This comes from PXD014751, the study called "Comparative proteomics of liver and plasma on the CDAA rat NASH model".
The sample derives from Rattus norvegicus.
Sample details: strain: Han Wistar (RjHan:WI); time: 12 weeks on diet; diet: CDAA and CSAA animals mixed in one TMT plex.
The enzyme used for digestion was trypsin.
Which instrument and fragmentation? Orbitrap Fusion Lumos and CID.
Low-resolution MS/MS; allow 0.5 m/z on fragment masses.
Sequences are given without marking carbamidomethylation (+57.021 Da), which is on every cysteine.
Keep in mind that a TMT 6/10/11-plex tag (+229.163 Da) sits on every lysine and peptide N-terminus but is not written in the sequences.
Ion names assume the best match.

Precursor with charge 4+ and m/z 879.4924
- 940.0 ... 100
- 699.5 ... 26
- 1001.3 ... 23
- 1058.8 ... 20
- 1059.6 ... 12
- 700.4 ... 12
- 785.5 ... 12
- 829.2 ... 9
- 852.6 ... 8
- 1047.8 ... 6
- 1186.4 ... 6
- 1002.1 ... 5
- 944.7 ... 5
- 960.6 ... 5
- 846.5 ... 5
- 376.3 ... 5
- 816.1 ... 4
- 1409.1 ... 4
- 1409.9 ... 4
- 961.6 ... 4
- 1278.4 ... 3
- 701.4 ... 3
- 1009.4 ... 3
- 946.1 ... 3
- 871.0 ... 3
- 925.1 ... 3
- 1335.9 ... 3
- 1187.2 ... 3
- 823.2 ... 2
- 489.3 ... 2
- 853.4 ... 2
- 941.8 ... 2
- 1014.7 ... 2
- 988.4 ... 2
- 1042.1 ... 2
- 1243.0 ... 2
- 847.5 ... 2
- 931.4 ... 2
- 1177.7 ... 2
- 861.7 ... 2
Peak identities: [(699.5, "y4"), (1001.3, "b15^2"), (1058.8, "b16^2"), (700.4, "y4 M+1"), (1186.4, "b19^2"), (944.7, "b14^2"), (960.6, "y6"), (846.5, "y5"), (376.3, "y1"), (961.6, "y6 M+1"), (1278.4, "b21^2"), (489.3, "y2"), (847.5, "y5 M+1")]
Rank 1: ADVYLVQVLYHVEELDPSALANFPLLK
Confidence in the match: 0.90
Modified residues: only the fixed ones
Elemental formula: C160[13C]8H262N34[15N]2O45
Calculated mass: 3513.9529 Da
Share of listed intensity explained: 36%
Bonds covered: 9 of 26
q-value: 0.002
Source protein: Glutathione S-transferase alpha-3 (Gsta3, P04904)
Species: Rattus norvegicus
Observed mass: 3513.940 Da